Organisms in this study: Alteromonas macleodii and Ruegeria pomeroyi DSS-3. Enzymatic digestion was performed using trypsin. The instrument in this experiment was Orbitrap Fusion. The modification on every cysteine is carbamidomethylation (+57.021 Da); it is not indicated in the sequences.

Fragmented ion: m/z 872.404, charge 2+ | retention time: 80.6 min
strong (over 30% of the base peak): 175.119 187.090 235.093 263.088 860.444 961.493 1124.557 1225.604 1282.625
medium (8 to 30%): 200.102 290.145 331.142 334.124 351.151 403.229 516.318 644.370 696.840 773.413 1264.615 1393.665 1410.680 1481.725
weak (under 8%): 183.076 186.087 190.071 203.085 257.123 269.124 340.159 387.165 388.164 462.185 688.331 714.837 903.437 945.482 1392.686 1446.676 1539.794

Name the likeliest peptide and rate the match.
  MMAQGTYTSEQLLDR (prob. 99%)

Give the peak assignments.
y1 +R (175.119); y2 +D (290.145); y3 +L (403.229); y4 +L (516.318); y5 +Q (644.370); y6 +E (773.413); y7 +S (860.444); y8 +T (961.493); y9 +Y (1124.557); y10 +T (1225.604); y11 +G (1282.625); y12 +Q (1410.680); y13 +A (1481.725); b2 +MM (263.088); b3 +A (334.124); b4 +Q (462.185); y11-18 (1264.615); y12-17 (1393.665); y12-18^2 (696.840); a2 (235.093); int QG (186.087); int AQ (200.102); int MA (203.085); int AQG (257.123); int MAQ (331.142); int MAQG (388.164)

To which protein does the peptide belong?
Ribosomal silencing factor RsfS (rsfS, Q5LX03, Ruegeria pomeroyi), residues 9 to 23.

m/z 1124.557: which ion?
The signal at m/z 1124.557 corresponds to y9, namely the last 9 residues (YTSEQLLDR), charge 1+.

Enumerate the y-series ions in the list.
y1, y2, y3, y4, y5, y6, y7, y8, y9, y10, y11, y12 and y13.

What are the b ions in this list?
b2, b3 and b4.